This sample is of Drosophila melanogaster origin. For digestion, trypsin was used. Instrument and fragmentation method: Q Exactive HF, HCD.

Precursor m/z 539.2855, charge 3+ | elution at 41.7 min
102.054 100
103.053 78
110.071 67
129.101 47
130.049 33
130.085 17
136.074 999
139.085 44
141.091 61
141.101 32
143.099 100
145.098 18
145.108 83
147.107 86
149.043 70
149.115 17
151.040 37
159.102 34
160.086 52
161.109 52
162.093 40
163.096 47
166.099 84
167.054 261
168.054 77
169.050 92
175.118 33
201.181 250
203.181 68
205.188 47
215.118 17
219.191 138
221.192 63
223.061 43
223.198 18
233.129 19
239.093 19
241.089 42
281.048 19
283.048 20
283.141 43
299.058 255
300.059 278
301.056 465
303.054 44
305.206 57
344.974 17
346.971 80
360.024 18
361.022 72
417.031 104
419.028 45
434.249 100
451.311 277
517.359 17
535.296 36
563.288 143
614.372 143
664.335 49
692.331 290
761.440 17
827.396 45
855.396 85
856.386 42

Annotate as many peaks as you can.
451.311  y1
614.372  y2
761.440  y3
434.249  b1
563.288  b2
692.331  b3
855.396  b4
535.296  a2
664.335  a3
827.396  a4
102.054  immonium E
136.074  immonium Y
305.206  whole tag

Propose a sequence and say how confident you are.
- (itraq8)-EEEYFYK(itraq8): very strong

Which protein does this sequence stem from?
ATP synthase F1 subunit epsilon (CG13551, Q8SYU1), residues 58 to 64 (not unique: other genes encoding it, 1).

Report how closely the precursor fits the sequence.
Against the calculated m/z of 539.2870, the error is -2.7 ppm.

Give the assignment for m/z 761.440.
Peak m/z 761.440 -> y3: the last 3 residues (FYK), charge 1+.

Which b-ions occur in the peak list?
b1, b2, b3 and b4.